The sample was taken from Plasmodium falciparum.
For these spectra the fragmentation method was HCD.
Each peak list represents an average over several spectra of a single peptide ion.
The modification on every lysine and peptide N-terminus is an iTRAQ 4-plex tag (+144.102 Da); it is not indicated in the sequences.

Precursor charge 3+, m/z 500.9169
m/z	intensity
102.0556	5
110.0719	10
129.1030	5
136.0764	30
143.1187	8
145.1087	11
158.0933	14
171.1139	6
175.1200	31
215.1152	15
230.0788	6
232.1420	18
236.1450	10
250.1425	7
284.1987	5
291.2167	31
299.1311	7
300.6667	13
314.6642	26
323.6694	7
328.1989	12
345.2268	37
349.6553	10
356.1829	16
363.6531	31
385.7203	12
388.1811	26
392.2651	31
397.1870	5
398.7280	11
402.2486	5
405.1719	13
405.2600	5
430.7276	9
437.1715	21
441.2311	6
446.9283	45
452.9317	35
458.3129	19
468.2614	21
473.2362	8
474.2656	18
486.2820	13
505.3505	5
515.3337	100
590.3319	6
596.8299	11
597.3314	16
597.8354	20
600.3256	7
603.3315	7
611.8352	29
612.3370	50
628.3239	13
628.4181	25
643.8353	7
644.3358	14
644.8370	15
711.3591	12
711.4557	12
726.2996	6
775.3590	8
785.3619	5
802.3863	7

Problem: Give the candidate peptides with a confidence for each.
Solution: S[Phospho]REEM[Oxidation]IGIIGR [0.99]

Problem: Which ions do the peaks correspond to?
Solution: {"515.3337": "y5", "345.2268": "y3", "175.1200": "y1", "363.6531": "b4^2", "314.6642": "b4-H3PO4^2", "388.1811": "b5-H3PO4^2", "628.4181": "y6", "468.2614": "precursor-H3PO4^3", "437.1715": "b5^2", "458.3129": "y4", "232.1420": "y2", "215.1152": "y2-NH3", "158.0933": "y1-NH3", "628.3239": "b4-H3PO4", "328.1989": "y3-NH3", "711.4557": "y7-CH4SO", "145.1087": "cleaved tag", "143.1187": "internal IG-CO", "473.2362": "b7-H3PO4^2", "775.3590": "b5-H3PO4", "250.1425": "b3-H3PO4^2", "299.1311": "b3^2", "171.1139": "internal IG", "726.2996": "b4", "102.0556": "immonium E", "284.1987": "internal IGI"}

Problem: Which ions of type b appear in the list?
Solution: b3, b4 and b5.

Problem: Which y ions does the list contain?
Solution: y1, y2, y3, y4, y5 and y6.

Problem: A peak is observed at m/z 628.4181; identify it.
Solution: m/z 628.4181 is due to y6, that is, the last 6 residues (IGIIGR), charge 1+.